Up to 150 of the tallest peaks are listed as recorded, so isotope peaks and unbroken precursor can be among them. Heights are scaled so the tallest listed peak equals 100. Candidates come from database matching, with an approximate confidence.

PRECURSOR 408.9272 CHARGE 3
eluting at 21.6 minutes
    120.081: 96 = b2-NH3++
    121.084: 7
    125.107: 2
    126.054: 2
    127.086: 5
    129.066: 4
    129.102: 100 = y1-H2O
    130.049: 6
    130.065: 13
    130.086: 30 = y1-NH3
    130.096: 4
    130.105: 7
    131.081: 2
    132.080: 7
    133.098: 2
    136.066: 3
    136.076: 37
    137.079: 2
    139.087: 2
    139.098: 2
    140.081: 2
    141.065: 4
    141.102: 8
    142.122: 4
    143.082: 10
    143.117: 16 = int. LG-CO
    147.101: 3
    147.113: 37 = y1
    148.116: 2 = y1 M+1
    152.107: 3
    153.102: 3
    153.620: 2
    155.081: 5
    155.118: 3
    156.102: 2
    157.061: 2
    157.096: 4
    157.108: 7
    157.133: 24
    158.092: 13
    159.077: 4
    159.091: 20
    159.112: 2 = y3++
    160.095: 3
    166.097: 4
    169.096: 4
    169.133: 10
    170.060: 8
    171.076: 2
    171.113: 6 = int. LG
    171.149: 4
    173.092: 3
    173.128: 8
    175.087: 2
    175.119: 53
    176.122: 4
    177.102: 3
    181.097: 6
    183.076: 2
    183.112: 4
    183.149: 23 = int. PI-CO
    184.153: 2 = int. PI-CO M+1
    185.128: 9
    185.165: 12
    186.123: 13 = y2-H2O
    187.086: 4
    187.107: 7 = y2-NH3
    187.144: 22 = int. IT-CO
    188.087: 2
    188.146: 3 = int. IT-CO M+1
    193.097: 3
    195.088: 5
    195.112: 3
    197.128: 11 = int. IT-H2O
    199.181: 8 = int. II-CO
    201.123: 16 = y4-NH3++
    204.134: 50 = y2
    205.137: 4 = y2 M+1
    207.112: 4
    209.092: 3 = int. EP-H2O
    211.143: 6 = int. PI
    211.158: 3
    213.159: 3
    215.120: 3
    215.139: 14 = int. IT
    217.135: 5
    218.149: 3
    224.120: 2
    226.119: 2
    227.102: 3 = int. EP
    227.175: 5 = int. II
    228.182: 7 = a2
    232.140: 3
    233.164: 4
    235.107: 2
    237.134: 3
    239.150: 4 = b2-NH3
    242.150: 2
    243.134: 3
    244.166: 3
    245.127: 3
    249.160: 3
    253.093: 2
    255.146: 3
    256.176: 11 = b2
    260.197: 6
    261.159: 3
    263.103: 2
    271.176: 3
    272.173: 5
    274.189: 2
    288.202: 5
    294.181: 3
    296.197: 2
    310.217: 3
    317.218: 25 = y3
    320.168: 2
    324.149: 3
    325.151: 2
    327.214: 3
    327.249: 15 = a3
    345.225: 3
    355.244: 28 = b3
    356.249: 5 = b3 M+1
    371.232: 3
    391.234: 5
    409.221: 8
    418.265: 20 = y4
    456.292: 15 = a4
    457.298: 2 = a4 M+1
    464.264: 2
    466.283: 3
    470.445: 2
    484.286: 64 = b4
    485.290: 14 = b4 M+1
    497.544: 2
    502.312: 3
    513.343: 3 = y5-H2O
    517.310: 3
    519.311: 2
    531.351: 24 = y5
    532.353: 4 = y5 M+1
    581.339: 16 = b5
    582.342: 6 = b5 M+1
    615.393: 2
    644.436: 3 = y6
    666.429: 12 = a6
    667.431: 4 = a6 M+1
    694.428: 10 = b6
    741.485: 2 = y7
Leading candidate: RVVEPIITLGK (confident)
Precursor mass error: -0.3 ppm; Cleavages seen: 9 of 10; Order not fixed by the main ion series: R1-V2

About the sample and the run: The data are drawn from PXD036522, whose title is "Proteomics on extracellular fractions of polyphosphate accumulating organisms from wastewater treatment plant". An enrichment culture of polyphosphate accumulating organisms (dominated by Ca. Accumulibacter and Dechloromonas) was grown in an anaerobic-aerobic sequencing batch reactor simulating enhanced biological phosphate removal. The carbon source was switched to uniformly 13C-labelled acetate for 32 cycles (8 days), and biomass was sampled at the end of aerobic phases to follow 13C incorporation into extracellular polymeric substance proteins and estimate protein turnover. Recorded for this sample: organism: polyphosphate accumulating organism enrichment (Ca. Accumulibacter, Dechloromonas); material: extracellular polymeric substances of enrichment biomass; treatment: 13C-acetate labelling; medium: mineral medium with acetate and yeast extract; setting: anaerobic-aerobic sequencing batch reactor, end of aerobic phase; extract: alkaline EPS extraction (0.1 M NaOH, 80 °C). Peptides were generated by digestion with trypsin. Run on Q Exactive, fragmented with HCD.